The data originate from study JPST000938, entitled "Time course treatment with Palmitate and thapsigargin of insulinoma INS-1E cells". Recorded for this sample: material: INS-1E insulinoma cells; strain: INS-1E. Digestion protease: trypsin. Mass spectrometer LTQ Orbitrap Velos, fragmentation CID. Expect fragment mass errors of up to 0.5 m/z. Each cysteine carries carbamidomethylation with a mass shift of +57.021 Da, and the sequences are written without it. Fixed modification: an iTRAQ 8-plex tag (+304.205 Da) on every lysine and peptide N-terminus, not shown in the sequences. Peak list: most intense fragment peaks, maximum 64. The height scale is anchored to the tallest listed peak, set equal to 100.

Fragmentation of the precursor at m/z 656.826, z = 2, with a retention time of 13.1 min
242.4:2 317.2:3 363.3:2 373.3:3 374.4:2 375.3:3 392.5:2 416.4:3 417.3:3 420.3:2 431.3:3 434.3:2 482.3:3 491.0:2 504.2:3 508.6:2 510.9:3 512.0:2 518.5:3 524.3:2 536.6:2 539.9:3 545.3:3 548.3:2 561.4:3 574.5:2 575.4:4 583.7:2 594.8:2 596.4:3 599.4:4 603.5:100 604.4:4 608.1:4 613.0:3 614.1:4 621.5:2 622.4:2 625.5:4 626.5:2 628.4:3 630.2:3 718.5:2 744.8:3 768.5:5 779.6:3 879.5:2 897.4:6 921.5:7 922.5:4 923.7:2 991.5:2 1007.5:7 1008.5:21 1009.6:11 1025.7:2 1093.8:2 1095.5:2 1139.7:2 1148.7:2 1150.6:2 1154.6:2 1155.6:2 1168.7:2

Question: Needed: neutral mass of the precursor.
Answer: Applying (m/z − 1.00728) × 2 yields 1311.637 Da.

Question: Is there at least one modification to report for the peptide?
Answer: No, none.

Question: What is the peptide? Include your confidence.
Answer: SSCEEQLR
ID confidence: almost certain, 98%

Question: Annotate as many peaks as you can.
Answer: y3 at 416.4 | y4 at 545.3 | y7 at 921.5 | b4 at 768.5 | b5 at 897.4 | b3-H2O at 621.5 | b5-H2O at 879.5 | b6-H2O at 1007.5 | b6-NH3 at 1008.5 | y7 13C at 922.5 | b6-NH3 13C at 1009.6